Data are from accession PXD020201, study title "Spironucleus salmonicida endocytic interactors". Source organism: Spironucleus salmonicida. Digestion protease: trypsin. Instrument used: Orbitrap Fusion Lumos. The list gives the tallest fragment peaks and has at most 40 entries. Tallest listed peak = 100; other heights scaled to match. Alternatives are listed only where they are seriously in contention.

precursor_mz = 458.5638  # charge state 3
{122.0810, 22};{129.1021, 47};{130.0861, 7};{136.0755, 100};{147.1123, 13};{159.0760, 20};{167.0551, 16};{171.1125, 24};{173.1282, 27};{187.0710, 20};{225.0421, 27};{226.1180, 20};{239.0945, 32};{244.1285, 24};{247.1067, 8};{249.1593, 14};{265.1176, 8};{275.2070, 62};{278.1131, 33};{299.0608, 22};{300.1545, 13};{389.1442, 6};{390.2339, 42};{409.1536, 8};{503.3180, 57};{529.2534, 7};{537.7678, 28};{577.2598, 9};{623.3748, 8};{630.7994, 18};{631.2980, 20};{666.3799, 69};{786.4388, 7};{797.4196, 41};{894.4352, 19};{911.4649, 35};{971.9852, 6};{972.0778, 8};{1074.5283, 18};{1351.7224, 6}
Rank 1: LGEYNMYIDKK
Probability correct: 99%
PTMs: none; Formula: C62H96N14O19S; Calculated mass: 1372.6697 Da; Mass error: -0.1 ppm; Explained intensity: 76%; Backbone bonds with an ion: 10 of 10; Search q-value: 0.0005
Peak annotations: 129.1021 [y1-H2O], 130.0861 [y1-NH3], 136.0755 [Imm-Y], 147.1123 [y1], 159.0760 [int GE-CO], 171.1125 [b2], 187.0710 [int GE], 244.1285 [int DK], 275.2070 [y2], 278.1131 [int YN], 300.1545 [b3], 390.2339 [y3], 409.1536 [int YNM], 503.3180 [y4], 529.2534 [y8-NH3^2+], 537.7678 [y8^2+], 577.2598 [b5], 630.7994 [y10^2+], 631.2980 [y10^2+ 13C], 666.3799 [y5], 797.4196 [y6], 894.4352 [y7-NH3], 911.4649 [y7], 1074.5283 [y8]